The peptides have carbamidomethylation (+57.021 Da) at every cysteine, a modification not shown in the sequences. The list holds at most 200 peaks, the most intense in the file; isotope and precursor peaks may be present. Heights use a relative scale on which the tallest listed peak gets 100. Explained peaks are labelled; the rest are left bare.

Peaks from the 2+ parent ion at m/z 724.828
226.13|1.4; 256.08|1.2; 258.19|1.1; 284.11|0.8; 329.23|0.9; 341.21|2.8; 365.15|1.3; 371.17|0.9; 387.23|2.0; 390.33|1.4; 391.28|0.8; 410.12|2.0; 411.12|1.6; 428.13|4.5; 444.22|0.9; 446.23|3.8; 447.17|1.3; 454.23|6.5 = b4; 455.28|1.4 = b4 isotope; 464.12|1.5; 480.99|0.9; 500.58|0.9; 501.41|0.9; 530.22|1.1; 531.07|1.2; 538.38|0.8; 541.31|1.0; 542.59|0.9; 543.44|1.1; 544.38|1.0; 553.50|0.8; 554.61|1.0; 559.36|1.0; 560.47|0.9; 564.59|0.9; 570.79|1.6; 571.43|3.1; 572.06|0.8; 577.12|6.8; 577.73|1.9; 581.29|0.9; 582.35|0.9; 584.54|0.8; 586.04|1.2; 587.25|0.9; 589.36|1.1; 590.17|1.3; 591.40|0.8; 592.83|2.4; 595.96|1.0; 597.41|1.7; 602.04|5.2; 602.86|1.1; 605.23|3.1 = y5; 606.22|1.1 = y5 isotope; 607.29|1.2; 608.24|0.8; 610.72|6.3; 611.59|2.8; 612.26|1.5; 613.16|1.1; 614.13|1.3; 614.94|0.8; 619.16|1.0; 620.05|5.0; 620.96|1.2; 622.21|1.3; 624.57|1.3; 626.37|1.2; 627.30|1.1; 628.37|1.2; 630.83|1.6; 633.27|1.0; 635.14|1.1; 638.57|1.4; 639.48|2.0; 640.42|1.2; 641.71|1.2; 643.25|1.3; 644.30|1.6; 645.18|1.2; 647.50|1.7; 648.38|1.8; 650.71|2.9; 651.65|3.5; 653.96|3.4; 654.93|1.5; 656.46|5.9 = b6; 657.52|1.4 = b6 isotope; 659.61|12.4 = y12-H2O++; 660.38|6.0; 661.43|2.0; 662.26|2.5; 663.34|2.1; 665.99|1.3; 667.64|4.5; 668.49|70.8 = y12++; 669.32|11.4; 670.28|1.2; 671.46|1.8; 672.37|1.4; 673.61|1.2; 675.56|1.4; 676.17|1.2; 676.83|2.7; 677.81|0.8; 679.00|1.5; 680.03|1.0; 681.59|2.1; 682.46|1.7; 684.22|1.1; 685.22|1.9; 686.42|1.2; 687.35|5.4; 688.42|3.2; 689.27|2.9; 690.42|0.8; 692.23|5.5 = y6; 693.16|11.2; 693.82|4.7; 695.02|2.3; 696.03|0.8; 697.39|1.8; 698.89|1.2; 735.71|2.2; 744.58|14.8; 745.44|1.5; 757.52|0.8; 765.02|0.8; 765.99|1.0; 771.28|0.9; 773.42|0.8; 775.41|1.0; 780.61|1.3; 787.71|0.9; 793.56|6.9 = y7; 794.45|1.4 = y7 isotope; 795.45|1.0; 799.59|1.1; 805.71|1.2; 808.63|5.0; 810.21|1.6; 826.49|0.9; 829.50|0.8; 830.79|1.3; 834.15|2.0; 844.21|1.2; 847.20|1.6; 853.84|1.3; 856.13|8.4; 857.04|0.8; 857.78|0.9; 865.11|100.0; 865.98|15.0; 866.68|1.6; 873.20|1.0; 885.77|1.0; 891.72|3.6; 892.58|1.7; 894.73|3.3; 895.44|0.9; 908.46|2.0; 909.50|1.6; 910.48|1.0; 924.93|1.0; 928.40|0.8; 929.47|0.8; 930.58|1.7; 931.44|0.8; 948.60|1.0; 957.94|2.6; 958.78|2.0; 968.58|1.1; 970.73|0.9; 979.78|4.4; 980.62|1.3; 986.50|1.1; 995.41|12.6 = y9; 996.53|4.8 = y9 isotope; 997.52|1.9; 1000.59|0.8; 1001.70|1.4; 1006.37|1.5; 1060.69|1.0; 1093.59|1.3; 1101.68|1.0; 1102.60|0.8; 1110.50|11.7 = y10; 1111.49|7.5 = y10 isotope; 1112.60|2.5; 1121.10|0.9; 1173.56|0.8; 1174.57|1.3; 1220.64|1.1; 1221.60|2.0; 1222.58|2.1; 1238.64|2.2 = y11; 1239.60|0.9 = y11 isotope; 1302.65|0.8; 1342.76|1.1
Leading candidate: IPQN[+0.9840]SDTSSQNEK, 0.98
Formula: C57H93N17O27 | Cleavages seen: 7 of 12 | Protein match: Uncharacterized protein (mhp279, Q601C3) | Order taken from the database: S5-D6, S9-K13

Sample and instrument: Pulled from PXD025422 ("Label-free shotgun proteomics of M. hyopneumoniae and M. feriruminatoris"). The study's record names Mesomycoplasma hyopneumoniae 232 and Mycoplasma feriruminatoris. Conditions of this sample: strain: 232; material: cells; medium: Hayflick medium without glucose with 0.5% sodium pyruvate; time: 48 h growth. Proteolytic enzyme: trypsin. Which instrument and fragmentation? LTQ Orbitrap Velos and CID. Fragment m/z values are accurate only to about 0.5.